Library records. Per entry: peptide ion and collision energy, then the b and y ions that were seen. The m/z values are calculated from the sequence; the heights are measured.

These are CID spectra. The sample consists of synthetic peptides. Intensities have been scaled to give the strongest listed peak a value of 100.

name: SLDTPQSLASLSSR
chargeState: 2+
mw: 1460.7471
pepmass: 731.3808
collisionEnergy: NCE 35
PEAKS
- 262.151:7 y2
- 316.150:6 b3
- 349.183:24 y3
- 367.214:4 y7++
- 417.198:28 b4
- 462.267:17 y4
- 514.251:7 b5
- 523.285:47 y10++
- 549.299:44 y5
- 573.809:29 y11++
- 620.336:50 y6
- 631.323:14 y12++
- 642.309:10 b6
- 733.420:1 y7
- 820.452:19 y8
- 842.425:18 b8
- 913.463:23 b9
- 948.511:6 y9
- 1000.495:10 b10
- 1045.564:100 y10
- 1113.579:12 b11
- 1146.611:14 y11
- 1200.611:5 b12
- 1261.638:13 y12
- 1287.643:6 b13

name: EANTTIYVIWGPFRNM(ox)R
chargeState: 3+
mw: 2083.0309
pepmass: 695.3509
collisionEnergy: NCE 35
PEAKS
- 201.087:1 b2
- 218.602:1 y3++
- 315.130:1 b3
- 322.154:1 y2
- 370.187:1 y5++
- 416.178:1 b4
- 418.713:6 y6++
- 436.197:1 y3
- 447.224:19 y7++
- 517.225:2 b5
- 540.264:9 y8++
- 592.298:3 y4
- 596.806:12 y9++
- 630.309:4 b6
- 646.340:22 y10++
- 727.872:100 y11++
- 739.367:2 y5
- 784.414:61 y12++
- 793.373:3 b7
- 824.928:2 b14++
- 834.938:54 y13++
- 836.420:12 y6
- 881.949:1 b15++
- 885.461:13 y14++
- 892.441:3 b8
- 893.441:2 y7
- 955.467:3 b16++
- 978.001:3 y16++
- 1005.525:1 b9
- 1079.520:1 y8
- 1191.604:1 b10
- 1192.604:1 y9
- 1248.626:1 b11
- 1291.673:1 y10
- 1345.679:1 b12

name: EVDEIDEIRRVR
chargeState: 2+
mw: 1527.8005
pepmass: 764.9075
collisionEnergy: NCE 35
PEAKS
- 229.118:1 b2
- 274.187:4 y2
- 344.145:1 b3
- 414.762:66 y6++
- 430.288:5 y3
- 472.275:3 y7++
- 473.188:4 b4
- 528.817:20 y8++
- 550.267:1 b9++
- 586.272:4 b5
- 586.390:4 y4
- 593.339:100 y9++
- 628.318:8 b10++
- 650.852:6 y10++
- 677.852:60 b11++
- 699.474:6 y5
- 700.386:35 y11++
- 701.299:7 b6
- 828.516:4 y6
- 830.341:2 b7
- 943.425:1 b8
- 943.543:1 y7
- 1056.627:1 y8
- 1099.527:5 b9
- 1255.628:2 b10
- 1300.697:1 y10
- 1354.696:8 b11
- 1399.765:1 y11

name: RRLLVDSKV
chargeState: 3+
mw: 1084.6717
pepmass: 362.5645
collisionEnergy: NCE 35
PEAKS
- 118.086:12 y1
- 123.594:1 y2++
- 157.108:1 b2++
- 167.110:1 y3++
- 246.181:2 y2
- 270.192:1 b4++
- 274.158:1 y5++
- 313.210:1 b2
- 319.727:1 b5++
- 330.700:3 y6++
- 333.213:14 y3
- 377.240:89 b6++
- 387.242:1 y7++
- 420.756:16 b7++
- 448.240:1 y4
- 465.293:1 y8++
- 484.804:100 b8++
- 539.378:1 b4
- 547.309:1 y5
- 638.446:1 b5
- 753.473:1 b6
- 773.477:1 y7
- 840.505:1 b7
- 929.578:1 y8

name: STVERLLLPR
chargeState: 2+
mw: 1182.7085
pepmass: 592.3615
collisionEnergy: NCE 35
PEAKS
- 175.119:8 y1
- 189.087:2 b2
- 272.172:35 y2
- 287.153:1 b5++
- 288.155:1 b3
- 306.216:1 y5++
- 343.695:1 b6++
- 384.266:83 y6++
- 385.256:35 y3
- 400.237:1 b7++
- 417.198:3 b4
- 448.787:5 y7++
- 456.779:1 b8++
- 498.322:36 y8++
- 498.340:36 y4
- 505.306:1 b9++
- 548.846:5 y9++
- 573.299:23 b5
- 611.424:47 y5
- 686.383:8 b6
- 767.525:1 y6
- 799.467:34 b7
- 896.568:5 y7
- 912.551:100 b8
- 995.636:1 y8
- 1009.604:19 b9

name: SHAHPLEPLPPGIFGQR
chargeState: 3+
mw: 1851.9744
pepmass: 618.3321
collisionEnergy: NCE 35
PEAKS
- 175.119:1 y1
- 217.101:1 b4++
- 225.098:1 b2
- 254.137:1 y4++
- 265.627:1 b5++
- 296.135:1 b3
- 303.178:1 y2
- 322.169:1 b6++
- 339.190:1 y6++
- 360.199:1 y3
- 386.690:2 b7++
- 387.716:2 y7++
- 433.194:1 b4
- 435.217:5 b8++
- 436.243:100 y8++
- 491.759:18 b9++
- 492.785:2 y9++
- 507.267:1 y4
- 530.247:1 b5
- 540.285:8 b10++
- 541.311:6 y10++
- 588.812:1 b11++
- 605.833:2 y11++
- 643.331:1 b6
- 662.375:1 y12++
- 673.864:1 b13++
- 677.373:1 y6
- 710.901:1 y13++
- 747.399:1 b14++
- 772.374:3 b7
- 774.426:6 y7
- 779.430:2 y14++
- 814.949:2 y15++
- 869.426:1 b8
- 871.478:12 y8
- 883.478:1 y16++
- 982.510:32 b9
- 984.562:5 y9
- 1079.563:1 b10
- 1081.615:1 y10
- 1210.658:1 y11
- 1233.637:1 b12

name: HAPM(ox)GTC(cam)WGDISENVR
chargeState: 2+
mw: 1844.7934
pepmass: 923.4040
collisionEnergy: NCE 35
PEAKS
- 274.187:1 y2
- 388.230:2 y3
- 445.222:1 y8++
- 453.191:1 b4
- 479.189:1 b8++
- 507.700:1 b9++
- 510.213:1 b5
- 517.273:1 y4
- 538.262:1 y9++
- 565.213:1 b10++
- 604.305:5 y5
- 611.261:1 b6
- 665.271:1 b12++
- 668.801:1 y11++
- 697.312:1 y12++
- 717.389:11 y6
- 729.792:1 b13++
- 770.830:2 y13++
- 771.291:2 b7
- 786.814:1 b14++
- 819.356:100 y14++
- 832.416:2 y7
- 836.348:1 b15++
- 854.875:13 y15++
- 889.437:6 y8
- 957.371:1 b8
- 1014.392:1 b9
- 1075.517:4 y9
- 1129.419:5 b10
- 1235.547:1 y10
- 1242.503:2 b11
- 1329.535:1 b12
- 1336.595:2 y11
- 1393.616:4 y12
- 1458.578:2 b13
- 1540.652:1 y13
- 1572.621:1 b14
- 1637.705:13 y14
- 1671.689:2 b15
- 1708.742:1 y15

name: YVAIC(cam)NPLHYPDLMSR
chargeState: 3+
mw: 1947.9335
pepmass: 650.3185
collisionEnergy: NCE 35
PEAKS
- 197.099:1 y3++
- 262.151:1 y2
- 263.139:6 b2
- 311.155:1 y5++
- 334.176:2 b3
- 359.681:1 y6++
- 393.191:1 y3
- 441.213:1 y7++
- 447.260:1 b4
- 506.276:1 y4
- 509.742:1 y8++
- 534.768:1 b9++
- 566.284:1 y9++
- 607.291:3 b5
- 614.811:3 y10++
- 616.300:3 b10++
- 664.826:1 b11++
- 671.832:1 y11++
- 718.355:3 y6
- 721.334:1 b6
- 722.340:1 b12++
- 751.848:18 y12++
- 778.882:1 b13++
- 808.390:7 y13++
- 818.387:1 b7
- 843.908:100 y14++
- 844.402:100 b14++
- 881.419:1 y7
- 887.918:1 b15++
- 893.442:3 y15++
- 931.471:1 b8
- 1018.477:1 y8
- 1068.530:1 b9
- 1131.562:1 y9
- 1228.614:1 y10
- 1231.593:1 b10
- 1328.646:1 b11
- 1342.657:1 y11
- 1502.688:1 y12

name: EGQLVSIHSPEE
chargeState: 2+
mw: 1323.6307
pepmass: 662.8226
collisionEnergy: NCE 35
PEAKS
- 277.103:1 y2
- 315.130:8 b3
- 356.169:2 y6++
- 374.156:6 y3
- 428.214:7 b4
- 449.219:9 y8++
- 461.188:11 y4
- 476.248:1 b9++
- 505.761:1 y9++
- 524.775:2 b10++
- 527.282:20 b5
- 569.791:2 y10++
- 589.296:68 b11++
- 598.247:29 y5
- 598.301:29 y11++
- 614.314:4 b6
- 711.331:11 y6
- 727.398:2 b7
- 798.363:100 y7
- 864.457:8 b8
- 897.431:28 y8
- 951.489:5 b9
- 1010.515:11 y9
- 1048.542:2 b10
- 1138.574:1 y10
- 1177.585:6 b11
- 1195.595:1 y11

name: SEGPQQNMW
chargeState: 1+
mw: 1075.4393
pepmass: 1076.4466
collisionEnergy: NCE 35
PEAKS
- 336.138:1 y2
- 371.156:1 b4
- 450.181:1 y3
- 499.215:5 b5
- 578.239:7 y4
- 627.273:16 b6
- 706.298:18 y5
- 741.316:15 b7
- 803.350:32 y6
- 860.372:100 y7
- 872.357:84 b8
- 989.415:1 y8

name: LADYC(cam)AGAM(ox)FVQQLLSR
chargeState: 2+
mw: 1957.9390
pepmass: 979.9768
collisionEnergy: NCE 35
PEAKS
- 300.155:3 b3
- 375.235:20 y3
- 463.219:5 b4
- 488.319:22 y4
- 569.308:1 y9++
- 616.378:36 y5
- 623.249:12 b5
- 633.337:1 y11++
- 668.856:1 y12++
- 694.286:16 b6
- 744.436:84 y6
- 748.871:16 y13++
- 751.308:6 b7
- 822.345:18 b8
- 830.403:18 y14++
- 843.505:44 y7
- 887.916:7 y15++
- 923.435:2 y16++
- 969.380:9 b9
- 990.573:46 y8
- 1116.449:11 b10
- 1137.609:49 y9
- 1208.646:24 y10
- 1215.517:37 b11
- 1265.667:100 y11
- 1336.704:60 y12
- 1343.576:17 b12
- 1471.634:14 b13
- 1496.735:24 y13
- 1584.719:18 b14
- 1659.798:1 y14
- 1697.803:22 b15
- 1774.825:1 y15
- 1784.835:6 b16

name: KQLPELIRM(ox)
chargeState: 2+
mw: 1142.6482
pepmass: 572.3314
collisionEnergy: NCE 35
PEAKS
- 166.053:1 y1
- 234.152:1 b4++
- 257.161:4 b2
- 298.674:1 b5++
- 322.154:4 y2
- 339.186:1 y5++
- 370.245:18 b3
- 387.713:10 y6++
- 435.238:4 y3
- 444.255:1 y7++
- 467.298:2 b4
- 489.808:8 b8++
- 508.284:4 y8++
- 548.323:7 y4
- 596.340:3 b5
- 677.365:4 y5
- 709.424:2 b6
- 774.418:100 y6
- 822.508:4 b7
- 887.502:40 y7
- 978.609:1 b8
- 1015.560:30 y8

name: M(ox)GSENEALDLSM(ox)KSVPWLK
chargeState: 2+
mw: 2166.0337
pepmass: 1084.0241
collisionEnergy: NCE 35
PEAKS
- 421.139:2 b4
- 446.276:1 y3
- 535.182:3 b5
- 543.329:100 y4
- 546.299:1 y9++
- 642.397:11 y5
- 660.355:2 y11++
- 664.224:6 b6
- 716.897:4 y12++
- 719.813:3 b13++
- 729.429:22 y6
- 735.261:7 b7
- 752.416:3 y13++
- 763.329:3 b14++
- 848.345:9 b8
- 857.524:14 y7
- 861.390:6 b16++
- 873.958:17 y15++
- 938.480:10 y16++
- 963.372:36 b9
- 981.996:15 y17++
- 1004.560:22 y8
- 1010.506:27 y18++
- 1010.971:25 b18++
- 1076.456:5 b10
- 1091.592:11 y9
- 1163.489:7 b11
- 1204.676:48 y10
- 1319.703:31 y11
- 1432.787:19 y12
- 1438.619:15 b13
- 1503.824:17 y13
- 1525.651:10 b14
- 1624.719:96 b15
- 1632.867:6 y14
- 1746.909:2 y15
- 1875.952:2 y16
- 1907.851:3 b17
- 1962.984:1 y17